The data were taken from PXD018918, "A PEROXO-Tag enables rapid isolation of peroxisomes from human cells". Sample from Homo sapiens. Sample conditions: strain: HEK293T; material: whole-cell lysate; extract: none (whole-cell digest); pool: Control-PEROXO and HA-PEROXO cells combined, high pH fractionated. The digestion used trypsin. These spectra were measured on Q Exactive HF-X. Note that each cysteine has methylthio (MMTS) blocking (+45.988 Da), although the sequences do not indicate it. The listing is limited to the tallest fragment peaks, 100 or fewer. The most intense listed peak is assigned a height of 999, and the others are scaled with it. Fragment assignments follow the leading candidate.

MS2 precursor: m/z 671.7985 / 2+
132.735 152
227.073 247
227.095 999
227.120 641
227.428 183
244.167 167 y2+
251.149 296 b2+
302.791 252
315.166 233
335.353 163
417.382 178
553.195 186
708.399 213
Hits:
1. HLSTCDGQNPPK 60%
Measured neutral mass: 1341.582 Da